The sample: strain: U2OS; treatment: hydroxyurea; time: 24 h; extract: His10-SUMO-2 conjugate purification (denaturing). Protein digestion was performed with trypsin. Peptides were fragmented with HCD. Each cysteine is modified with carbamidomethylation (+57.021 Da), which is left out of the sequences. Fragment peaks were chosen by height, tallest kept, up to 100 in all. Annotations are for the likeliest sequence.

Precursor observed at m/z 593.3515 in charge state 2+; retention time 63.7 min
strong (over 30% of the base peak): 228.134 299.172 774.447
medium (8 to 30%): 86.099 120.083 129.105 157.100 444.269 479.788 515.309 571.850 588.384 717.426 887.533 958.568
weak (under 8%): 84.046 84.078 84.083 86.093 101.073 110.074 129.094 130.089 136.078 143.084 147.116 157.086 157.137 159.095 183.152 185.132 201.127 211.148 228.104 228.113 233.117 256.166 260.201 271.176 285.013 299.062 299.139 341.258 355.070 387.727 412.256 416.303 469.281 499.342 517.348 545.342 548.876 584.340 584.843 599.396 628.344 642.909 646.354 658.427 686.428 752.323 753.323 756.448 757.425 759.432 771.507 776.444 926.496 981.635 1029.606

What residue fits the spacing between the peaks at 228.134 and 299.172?
The distance between the peaks is 71.038, which fits the residue mass of alanine (A), 71.037.

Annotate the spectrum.
y1+ 147.116 | y2+ 260.201 | y3+ 416.303 | y4+ 517.348 | y5+ 588.384 | y6+ 717.426 | y7+ 774.447 | y7++ 387.727 | y8+ 887.533 | y8++ 444.269 | y9+ 958.568 | y9++ 479.788 | y10+ 1029.606 | y10++ 515.309 | b1+ 157.100 | b2+ 228.134 | b3+ 299.172 | b4+ 412.256 | b5+ 469.281 | y4-H2O+ 499.342 | y7-NH3+ 757.425 | a3+ 271.176 | precursor-H2O++ 584.340 | precursor-NH3++ 584.843 | int. AA 143.084 | int. AAI 256.166 | immonium L/I 86.099

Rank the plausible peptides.
[Carbamyl]-LAAIGEATRLK
ID confidence: 0.99

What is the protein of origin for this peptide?
Plectin (PLEC, Q15149), residues 1976 to 1986.

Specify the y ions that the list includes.
y1, y2, y3, y4, y5, y6, y7, y8, y9 and y10.

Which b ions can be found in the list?
b1, b2, b3, b4 and b5.